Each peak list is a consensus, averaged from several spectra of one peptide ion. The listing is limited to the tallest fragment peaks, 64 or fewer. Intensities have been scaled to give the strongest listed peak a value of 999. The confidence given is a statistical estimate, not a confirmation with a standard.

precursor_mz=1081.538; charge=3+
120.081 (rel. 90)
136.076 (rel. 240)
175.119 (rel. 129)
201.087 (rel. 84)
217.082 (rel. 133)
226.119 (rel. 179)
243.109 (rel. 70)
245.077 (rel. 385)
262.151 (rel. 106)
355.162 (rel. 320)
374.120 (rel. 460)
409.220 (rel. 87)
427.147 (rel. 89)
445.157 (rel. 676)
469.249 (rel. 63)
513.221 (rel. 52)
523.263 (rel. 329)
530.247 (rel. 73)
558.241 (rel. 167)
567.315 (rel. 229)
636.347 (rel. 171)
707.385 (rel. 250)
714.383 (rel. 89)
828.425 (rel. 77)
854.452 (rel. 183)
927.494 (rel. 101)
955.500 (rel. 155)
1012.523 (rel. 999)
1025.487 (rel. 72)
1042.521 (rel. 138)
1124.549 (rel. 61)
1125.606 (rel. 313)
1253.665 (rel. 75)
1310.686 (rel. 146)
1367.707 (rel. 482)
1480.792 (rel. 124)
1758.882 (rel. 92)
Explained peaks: [(175.119, "y1 +R"), (262.151, "y2 +S"), (409.220, "y3 +F"), (523.263, "y4 +N"), (636.347, "y5 +I"), (707.385, "y6 +A"), (854.452, "y7 +F"), (955.500, "y8 +T"), (1012.523, "y9 +G"), (1125.606, "y10 +I"), (1253.665, "y11 +Q"), (1310.686, "y12 +G"), (1367.707, "y13 +G"), (1480.792, "y14 +L"), (1758.882, "y16 +DY"), (245.077, "b2 +DE"), (374.120, "b3 +E"), (445.157, "b4 +A"), (558.241, "b5 +L"), (1025.487, "b9"), (1124.549, "b10 +V"), (469.249, "y8-H2O²⁺"), (427.147, "b4-H2O"), (217.082, "a2"), (530.247, "a5"), (201.087, "int(EA)"), (226.119, "int(PQ)"), (243.109, "int(GGQ)"), (355.162, "int(PQE)"), (567.315, "int(PQELV)"), (714.383, "int(PQELVF)"), (120.081, "F immonium"), (136.076, "Y immonium")]
Peptide call: DEEALPQELVFNVDYLGGQIGTFAINFSR (0.99)
Mods: none
Formula: C147H220N36O47
Intensity explained: 95%
Bond coverage: 21 of 28
Order not fixed by the main ion series: D1-E2, P6-L9, F11-V13, D14-Y15

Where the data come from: Organism: Escherichia coli. Fragmentation = HCD.